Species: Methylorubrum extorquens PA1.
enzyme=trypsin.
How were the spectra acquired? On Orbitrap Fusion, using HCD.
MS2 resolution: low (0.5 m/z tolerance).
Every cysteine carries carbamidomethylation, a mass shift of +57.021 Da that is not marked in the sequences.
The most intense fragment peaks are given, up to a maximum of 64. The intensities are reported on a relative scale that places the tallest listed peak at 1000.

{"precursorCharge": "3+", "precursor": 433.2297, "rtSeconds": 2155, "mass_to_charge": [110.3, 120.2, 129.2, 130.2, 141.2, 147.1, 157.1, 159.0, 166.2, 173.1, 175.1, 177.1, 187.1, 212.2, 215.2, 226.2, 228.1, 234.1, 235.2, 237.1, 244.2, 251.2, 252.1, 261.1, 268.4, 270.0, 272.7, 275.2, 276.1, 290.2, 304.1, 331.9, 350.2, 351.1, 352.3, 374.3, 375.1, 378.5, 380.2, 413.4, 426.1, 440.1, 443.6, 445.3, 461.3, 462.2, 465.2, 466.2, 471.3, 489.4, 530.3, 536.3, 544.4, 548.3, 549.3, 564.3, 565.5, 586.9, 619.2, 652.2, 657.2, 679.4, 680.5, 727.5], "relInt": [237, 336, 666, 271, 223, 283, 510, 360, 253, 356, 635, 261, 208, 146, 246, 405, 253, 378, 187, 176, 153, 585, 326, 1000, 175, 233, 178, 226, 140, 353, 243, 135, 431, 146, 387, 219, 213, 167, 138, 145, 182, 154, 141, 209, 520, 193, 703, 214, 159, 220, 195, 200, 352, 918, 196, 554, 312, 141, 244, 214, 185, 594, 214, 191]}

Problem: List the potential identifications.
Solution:
  IHVDVDASSINK (confidence 99%)

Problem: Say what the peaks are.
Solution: 147.1: y1, 251.2: b2, 261.1: y2, 350.2: b3, 351.1: b3 isotope, 374.3: y3, 461.3: y4, 462.2: y4 isotope, 465.2: b4, 466.2: b4 isotope, 530.3: y5-H2O, 536.3: a5, 548.3: y5, 549.3: y5 isotope, 564.3: b5, 619.2: y6, 679.4: b6, 680.5: b6 isotope